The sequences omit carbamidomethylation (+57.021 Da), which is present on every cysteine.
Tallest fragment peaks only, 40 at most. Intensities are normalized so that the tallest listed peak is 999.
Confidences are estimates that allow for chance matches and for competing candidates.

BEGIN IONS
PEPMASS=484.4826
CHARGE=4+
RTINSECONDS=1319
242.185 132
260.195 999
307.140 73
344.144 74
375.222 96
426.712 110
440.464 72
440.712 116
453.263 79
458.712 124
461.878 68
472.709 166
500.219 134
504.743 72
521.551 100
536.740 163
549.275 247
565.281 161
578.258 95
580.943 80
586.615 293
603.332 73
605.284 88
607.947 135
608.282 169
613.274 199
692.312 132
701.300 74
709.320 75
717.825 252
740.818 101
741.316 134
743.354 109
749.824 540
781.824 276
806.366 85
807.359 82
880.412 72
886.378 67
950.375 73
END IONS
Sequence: LPM(+15.99)RPDHGHQM(+15.99)LDDLK
Conf.: 90%
Modifications: oxidation on M3 and oxidation on M11; Molecular formula: C81H131N25O26S2; Calculated monoisotopic mass: 1933.9139 Da; Precursor mass error: -6.5 ppm; Explained intensity: 32%; Cleavages seen: 5 of 15; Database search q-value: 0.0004; From protein: Mannonate dehydratase (uxuA, A5FC71); Organism: Flavobacterium johnsoniae; Measured neutral mass: 1933.901 Da
Fragment ions:
| m/z | ion |
|---|---|
| 260.20 | y(2) |
| 375.22 | y(3) |
| 603.33 | y(5) |
| 605.28 | y(10)^2 |
| 607.95 | y(15)^3 |
| 242.19 | y(2)-H2O |
| 344.14 | internal LDD |
| 613.27 | internal PM(+15.99)RPD |
| 608.28 | y(15)^3 M+1 |

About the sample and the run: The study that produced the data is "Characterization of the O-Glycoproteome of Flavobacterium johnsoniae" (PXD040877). Sample source (organism): Flavobacterium johnsoniae UW101. Experimental condition: strain: UW101; material: soluble fraction; extract: SDS-PAGE gel bands, trypsin digest. Proteins were digested with trypsin. The instrument used was Orbitrap Fusion Lumos.